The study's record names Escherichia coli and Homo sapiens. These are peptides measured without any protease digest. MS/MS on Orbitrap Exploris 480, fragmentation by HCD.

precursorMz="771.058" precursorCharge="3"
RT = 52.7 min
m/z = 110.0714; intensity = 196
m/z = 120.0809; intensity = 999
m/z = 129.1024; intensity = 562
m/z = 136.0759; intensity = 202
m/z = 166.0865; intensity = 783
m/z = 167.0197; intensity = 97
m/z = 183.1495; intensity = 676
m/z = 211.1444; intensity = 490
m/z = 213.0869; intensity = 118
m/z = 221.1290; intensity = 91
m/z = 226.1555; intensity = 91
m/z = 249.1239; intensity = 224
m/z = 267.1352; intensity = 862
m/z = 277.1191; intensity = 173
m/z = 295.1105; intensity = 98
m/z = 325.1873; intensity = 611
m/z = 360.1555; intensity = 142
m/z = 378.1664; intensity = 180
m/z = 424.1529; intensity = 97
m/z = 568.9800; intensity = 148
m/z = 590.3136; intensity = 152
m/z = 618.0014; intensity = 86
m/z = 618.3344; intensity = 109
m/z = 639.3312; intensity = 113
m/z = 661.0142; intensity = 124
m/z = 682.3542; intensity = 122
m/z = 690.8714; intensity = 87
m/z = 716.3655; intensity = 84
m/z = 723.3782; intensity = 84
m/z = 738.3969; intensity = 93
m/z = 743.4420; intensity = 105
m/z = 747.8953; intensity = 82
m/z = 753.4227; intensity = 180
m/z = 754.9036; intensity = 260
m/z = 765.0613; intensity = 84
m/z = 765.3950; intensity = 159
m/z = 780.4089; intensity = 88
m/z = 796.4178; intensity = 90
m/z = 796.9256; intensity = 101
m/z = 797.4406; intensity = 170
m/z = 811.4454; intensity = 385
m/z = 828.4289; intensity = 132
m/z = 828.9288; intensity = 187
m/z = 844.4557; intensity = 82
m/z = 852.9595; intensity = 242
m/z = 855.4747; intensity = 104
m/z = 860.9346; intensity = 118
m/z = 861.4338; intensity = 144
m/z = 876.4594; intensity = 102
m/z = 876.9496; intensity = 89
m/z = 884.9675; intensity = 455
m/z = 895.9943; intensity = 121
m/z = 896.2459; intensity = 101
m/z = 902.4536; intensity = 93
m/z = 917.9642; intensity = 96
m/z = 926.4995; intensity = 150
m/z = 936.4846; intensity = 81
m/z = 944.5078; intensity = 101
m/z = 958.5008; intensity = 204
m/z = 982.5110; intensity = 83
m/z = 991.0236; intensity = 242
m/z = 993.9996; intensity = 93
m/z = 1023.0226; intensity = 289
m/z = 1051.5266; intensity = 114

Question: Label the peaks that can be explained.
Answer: {"y1": 166.0865, "y2": 267.1352, "y16++": 993.9996, "b2": 211.1444, "b3": 325.1873, "b12++": 690.8714, "b13++": 754.9036, "b14++": 811.4454, "b15++": 884.9675, "b16++": 958.5008, "b17++": 1023.0226, "y2-H2O": 249.1239, "y3-H2O": 378.1664, "b12-NH3++": 682.3542, "b15-NH3++": 876.4594, "a2": 183.1495, "precursor-H2O+++": 765.0613, "internal PK": 226.1555, "internal FE": 277.1191, "internal M(ox)F": 295.1105, "internal M(ox)FE": 424.1529, "immonium F": 120.0809, "precursor-H2O+++ isotope": 765.3950}

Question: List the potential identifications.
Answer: PLNPKANREKMTQIM(ox)FETF
How sure: 0.99

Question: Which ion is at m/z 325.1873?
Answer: m/z 325.1873 = b3; the first 3 residues (PLN), charge 1+.

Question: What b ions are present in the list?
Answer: b2, b3, b12, b13, b14, b15, b16 and b17.

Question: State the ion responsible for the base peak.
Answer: The ion immonium F accounts for m/z 120.0809: the immonium ion of phenylalanine.